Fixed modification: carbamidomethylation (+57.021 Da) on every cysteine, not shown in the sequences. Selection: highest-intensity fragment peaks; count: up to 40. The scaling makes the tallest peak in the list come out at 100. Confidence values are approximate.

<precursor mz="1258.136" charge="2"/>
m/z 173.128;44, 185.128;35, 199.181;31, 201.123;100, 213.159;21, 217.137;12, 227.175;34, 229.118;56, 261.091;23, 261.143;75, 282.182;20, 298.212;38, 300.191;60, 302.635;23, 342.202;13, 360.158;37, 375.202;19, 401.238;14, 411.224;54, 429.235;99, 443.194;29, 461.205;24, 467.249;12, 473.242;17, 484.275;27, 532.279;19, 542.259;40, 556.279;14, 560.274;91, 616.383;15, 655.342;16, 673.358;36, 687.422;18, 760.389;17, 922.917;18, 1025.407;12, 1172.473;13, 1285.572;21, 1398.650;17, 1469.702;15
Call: SLVEMISGDTSGDYKNFLLAILE (0.90)
Modifications: none
Molecular formula: C112H179N25O38S
Calculated monoisotopic mass: 2514.2564 Da
Cleavages seen: 8 of 22
From protein: Annexin (EmuJ_000243600, A0A087W1V1)
Residues: 288-310
Precursor neutral mass: 2514.257 Da
Stretches of unproven order: S1-L2, G8-F17, L18-I21, L22-E23
Peaks accounted for: a2 at 173.128, int LA at 185.128, int LL-CO at 199.181, b2 at 201.123, int LV at 213.159, int LL at 227.175, int VE at 229.118, int EM at 261.091, y2 at 261.143, b3-H2O at 282.182, int LLA at 298.212, b3 at 300.191, int LVE at 342.202, int VEM at 360.158, int NFL at 375.202, a4 at 401.238, b4-H2O at 411.224, b4 at 429.235, int EMIS at 461.205, int LVEM at 473.242, a5 at 532.279, b5-H2O at 542.259, b5 at 560.274, b6-H2O at 655.342, b6 at 673.358, b7 at 760.389, b17^2 at 922.917

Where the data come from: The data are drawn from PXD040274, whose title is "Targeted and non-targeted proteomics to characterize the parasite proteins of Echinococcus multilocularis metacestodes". The sample analysed here came from Echinococcus multilocularis. Conditions of this sample: material: metacestode vesicle tissue; method: nanoLC C18, Q Exactive, data-dependent label-free. Proteolytic enzyme: trypsin. Ions fragmented via HCD.